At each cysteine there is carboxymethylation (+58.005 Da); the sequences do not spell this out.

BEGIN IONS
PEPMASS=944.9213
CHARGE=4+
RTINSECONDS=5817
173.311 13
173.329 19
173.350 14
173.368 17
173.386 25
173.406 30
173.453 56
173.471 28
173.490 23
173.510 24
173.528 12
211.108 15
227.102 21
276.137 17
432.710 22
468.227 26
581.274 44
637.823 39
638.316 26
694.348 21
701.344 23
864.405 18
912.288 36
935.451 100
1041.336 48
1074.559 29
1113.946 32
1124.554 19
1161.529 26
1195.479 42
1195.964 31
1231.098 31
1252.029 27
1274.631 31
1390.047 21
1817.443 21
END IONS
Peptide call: RHPYFYAPELLYYANKYN[Deamidated]GVFQECCQAEDK
Certainty: favoured
Alternatives: RHPYFYAPELLYYAN[Deamidated]KYNGVFQECCQAEDK (outside chance)
Localization is not certain.
Organism: Bos taurus | Measured neutral mass: 3775.656 Da
Peak identities for the leading candidate:
227.102  int PE
432.710  b6^2
468.227  b7^2
581.274  b9^2
637.823  b10^2
694.348  b11^2
701.344  b5
864.405  b6
935.451  b7
1041.336  y8
1113.946  y18^2
1161.529  b9
1195.479  y19^2
1231.098  b20^2
1252.029  y20^2
1274.631  b10

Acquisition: The sample derives from Homo sapiens. The study tests whether conditioned medium from human adipose-derived mesenchymal stromal cells promotes fibrosis resolution in vitro, and whether cytokine priming of the cells enhances this effect. The secreted proteome of resting and cytokine-primed stromal cell conditioned medium from four donors was profiled by label-free LC-MS/MS. Sample details: strain: adipose-derived mesenchymal stromal cells; material: conditioned medium; treatment: none (resting); extract: proteins retained on 3 kDa filter. Digestion of the proteins employed trypsin. The mass spectrometer was Orbitrap Fusion.